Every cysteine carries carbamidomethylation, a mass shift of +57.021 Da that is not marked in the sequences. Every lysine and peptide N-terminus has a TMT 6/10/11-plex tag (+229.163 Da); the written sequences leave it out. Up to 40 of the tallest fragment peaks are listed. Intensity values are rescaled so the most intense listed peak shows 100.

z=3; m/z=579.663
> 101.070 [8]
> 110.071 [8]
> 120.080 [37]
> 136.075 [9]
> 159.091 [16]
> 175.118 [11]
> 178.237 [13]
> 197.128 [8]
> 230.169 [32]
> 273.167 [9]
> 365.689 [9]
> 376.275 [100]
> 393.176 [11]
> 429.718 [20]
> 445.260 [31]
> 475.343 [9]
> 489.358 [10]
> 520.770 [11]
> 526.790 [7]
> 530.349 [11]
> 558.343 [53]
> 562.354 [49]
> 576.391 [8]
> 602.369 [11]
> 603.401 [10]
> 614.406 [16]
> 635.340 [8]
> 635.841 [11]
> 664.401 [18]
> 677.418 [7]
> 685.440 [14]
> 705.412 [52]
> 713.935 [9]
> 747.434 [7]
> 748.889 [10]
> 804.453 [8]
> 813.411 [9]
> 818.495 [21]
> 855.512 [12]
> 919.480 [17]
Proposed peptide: SQIFLN[+0.9840]GGQWK, probability 99%
Theoretical neutral mass: 1735.9663 Da
Explained intensity: 64%
Protein: Androgen dependent TFPI regulating protein (ADTRP, A0ABI7XFS8)
Protein positions: 34-44
Species: Felis catus
Order not shown by the fragments: S1-Q2, G8-Q9
Ion assignments:
101.07	Q immonium
120.08	F immonium
159.09	W immonium
230.17	intact tag
273.17	y2-17(2+)
376.28	y1
445.26	b2
530.35	a3
558.34	b3
562.35	y2
677.42	a4
705.41	b4
747.43	y4
804.45	y5
818.50	b5
919.48	y6

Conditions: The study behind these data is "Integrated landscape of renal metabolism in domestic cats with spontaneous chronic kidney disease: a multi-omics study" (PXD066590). The sample material stems from Felis catus. Recorded for this sample: material: kidney cortex. The protease here was trypsin. Instrument = Orbitrap Fusion Lumos.